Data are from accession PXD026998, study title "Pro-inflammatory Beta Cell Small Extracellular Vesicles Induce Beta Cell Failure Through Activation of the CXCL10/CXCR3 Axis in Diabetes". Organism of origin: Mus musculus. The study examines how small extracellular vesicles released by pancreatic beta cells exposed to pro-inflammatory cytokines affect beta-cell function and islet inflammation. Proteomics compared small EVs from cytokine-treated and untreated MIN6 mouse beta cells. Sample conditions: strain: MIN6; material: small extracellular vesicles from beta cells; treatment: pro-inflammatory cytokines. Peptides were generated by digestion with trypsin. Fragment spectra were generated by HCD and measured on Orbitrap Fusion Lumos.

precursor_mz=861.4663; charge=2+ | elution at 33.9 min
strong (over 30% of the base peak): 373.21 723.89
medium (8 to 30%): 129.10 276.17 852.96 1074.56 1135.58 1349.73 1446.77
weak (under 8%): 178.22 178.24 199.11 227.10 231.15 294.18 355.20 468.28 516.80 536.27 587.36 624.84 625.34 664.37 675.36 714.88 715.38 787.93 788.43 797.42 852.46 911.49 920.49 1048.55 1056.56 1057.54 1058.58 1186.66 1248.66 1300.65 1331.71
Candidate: FKPTLSQQQKYPEK
Reliability: 0.99
Precursor mass error: +1.9 ppm | Intensity explained: 90% | Bonds covered: 11 of 13 | Protein: Inter-alpha-trypsin inhibitor heavy chain H4 (ITIH4, Q3T052) | Position in protein: 216-229 | Residues the ladder does not order: P3-T4
Peak labels: y1-H2O 129.10 | internal-PT 199.11 | internal-PE 227.10 | b2 276.17 | y3-H2O 355.20 | y3 373.21 | y4 536.27 | b5 587.36 | y10++ 624.84 | y10++ isotope 625.34 | y5 664.37 | b11++ 675.36 | b12-H2O++ 714.88 | b12-NH3++ 715.38 | b12++ 723.89 | y13++ 787.93 | b13++ 788.43 | p-H2O++ 852.46 | p-NH3++ 852.96 | y7 920.49 | y8 1048.55 | b9 1058.58 | y9 1135.58 | b10 1186.66 | y10 1248.66 | b11-H2O 1331.71 | b11 1349.73 | b12 1446.77